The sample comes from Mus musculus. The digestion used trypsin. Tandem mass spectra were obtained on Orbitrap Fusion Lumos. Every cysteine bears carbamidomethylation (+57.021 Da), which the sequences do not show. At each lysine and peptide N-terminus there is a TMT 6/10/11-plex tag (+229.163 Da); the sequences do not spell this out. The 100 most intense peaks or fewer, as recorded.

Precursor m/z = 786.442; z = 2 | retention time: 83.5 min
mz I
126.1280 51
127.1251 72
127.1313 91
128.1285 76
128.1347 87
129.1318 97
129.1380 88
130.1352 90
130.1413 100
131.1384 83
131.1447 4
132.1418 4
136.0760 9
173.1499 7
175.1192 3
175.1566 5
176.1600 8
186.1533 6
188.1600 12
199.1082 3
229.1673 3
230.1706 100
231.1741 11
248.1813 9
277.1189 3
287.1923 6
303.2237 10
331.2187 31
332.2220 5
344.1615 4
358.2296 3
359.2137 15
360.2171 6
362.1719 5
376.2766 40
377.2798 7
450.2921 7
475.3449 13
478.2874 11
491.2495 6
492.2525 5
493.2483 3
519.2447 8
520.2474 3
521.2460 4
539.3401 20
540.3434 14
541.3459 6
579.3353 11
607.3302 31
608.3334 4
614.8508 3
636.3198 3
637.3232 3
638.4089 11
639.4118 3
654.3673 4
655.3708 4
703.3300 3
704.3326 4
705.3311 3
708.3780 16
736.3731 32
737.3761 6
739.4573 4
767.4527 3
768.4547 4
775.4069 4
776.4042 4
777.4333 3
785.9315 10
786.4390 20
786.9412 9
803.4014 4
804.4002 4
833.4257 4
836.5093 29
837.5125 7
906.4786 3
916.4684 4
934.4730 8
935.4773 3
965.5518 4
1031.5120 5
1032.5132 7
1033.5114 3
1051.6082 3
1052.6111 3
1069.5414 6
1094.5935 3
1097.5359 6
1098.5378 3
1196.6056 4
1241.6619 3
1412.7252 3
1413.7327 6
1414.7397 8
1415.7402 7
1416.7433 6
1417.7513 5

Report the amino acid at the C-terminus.
Lysine (K).

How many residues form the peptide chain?
Length: 9 residues.

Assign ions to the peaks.
376.2766 = y1 +K, 475.3449 = y2 +V, 638.4089 = y3 +Y, 739.4573 = y4 +T, 836.5093 = y5 +P, 965.5518 = y6 +E, 1094.5935 = y7 +E, 1241.6619 = y8 +F, 331.2187 = b1 +T, 478.2874 = b2 +F, 607.3302 = b3 +E, 736.3731 = b4 +E, 833.4257 = b5 +P, 934.4730 = b6 +T, 1097.5359 = b7 +Y, 1196.6056 = b8 +V, 916.4684 = b6-H2O, 303.2237 = a1, 450.2921 = a2, 579.3353 = a3, 708.3780 = a4, 906.4786 = a6, 1069.5414 = a7, 777.4333 = p-H2O 2+, 786.4390 = p 2+, 199.1082 = internal PT, 277.1189 = internal FE, 344.1615 = internal PTY-H2O, 362.1719 = internal PTY, 136.0760 = imm(Y), 230.1706 = intact tag, 126.1280 = reporter ion, 127.1251 = reporter ion, 127.1313 = reporter ion, 128.1285 = reporter ion, 128.1347 = reporter ion, 129.1318 = reporter ion, 129.1380 = reporter ion, 130.1352 = reporter ion, 130.1413 = reporter ion, 131.1384 = reporter ion, 131.1447 = reporter ion, 132.1418 = reporter ion 13C, 231.1741 = intact tag 13C, 332.2220 = b1 13C, 377.2798 = y1 13C, 608.3334 = b3 13C, 639.4118 = y3 13C, 737.3761 = b4 13C, 786.9412 = p 2+ 13C, 837.5125 = y5 13C, 935.4773 = b6 13C, 1098.5378 = b7 13C

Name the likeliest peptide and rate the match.
  TFEEPTYVK (high, 99%)

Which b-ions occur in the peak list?
b1, b2, b3, b4, b5, b6, b7 and b8.

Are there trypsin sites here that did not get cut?
None present.